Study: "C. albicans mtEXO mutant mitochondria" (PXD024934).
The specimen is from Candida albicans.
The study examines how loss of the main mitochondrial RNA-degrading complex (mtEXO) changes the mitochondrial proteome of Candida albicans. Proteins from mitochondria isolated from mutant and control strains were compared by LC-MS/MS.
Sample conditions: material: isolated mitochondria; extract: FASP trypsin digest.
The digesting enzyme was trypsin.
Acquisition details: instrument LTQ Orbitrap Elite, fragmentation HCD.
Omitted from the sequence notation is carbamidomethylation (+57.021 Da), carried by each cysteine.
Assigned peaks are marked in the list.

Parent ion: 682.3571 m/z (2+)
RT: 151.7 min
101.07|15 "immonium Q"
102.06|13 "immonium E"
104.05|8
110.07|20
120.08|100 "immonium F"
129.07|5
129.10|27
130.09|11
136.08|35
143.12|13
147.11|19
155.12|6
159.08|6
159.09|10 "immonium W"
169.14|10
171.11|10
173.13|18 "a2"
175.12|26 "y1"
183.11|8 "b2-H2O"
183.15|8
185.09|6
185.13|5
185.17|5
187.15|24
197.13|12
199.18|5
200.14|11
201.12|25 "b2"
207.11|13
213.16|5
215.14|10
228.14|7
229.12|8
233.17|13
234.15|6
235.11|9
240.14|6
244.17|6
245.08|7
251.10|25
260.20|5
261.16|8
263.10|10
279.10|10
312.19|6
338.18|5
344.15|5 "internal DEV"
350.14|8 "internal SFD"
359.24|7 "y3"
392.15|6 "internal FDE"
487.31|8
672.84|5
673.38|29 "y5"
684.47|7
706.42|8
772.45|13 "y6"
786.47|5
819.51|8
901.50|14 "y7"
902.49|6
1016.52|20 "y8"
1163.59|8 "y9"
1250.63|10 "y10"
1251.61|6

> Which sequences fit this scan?
#1 LSFDEVWQALR (confident, 99%)

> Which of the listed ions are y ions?
y1, y3, y5, y6, y7, y8, y9 and y10.

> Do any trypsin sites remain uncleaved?
The peptide contains none.

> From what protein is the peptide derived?
ER oxidoreductin (ERO1, A0A1D8PER8), residues 517 to 527.

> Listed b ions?
b2.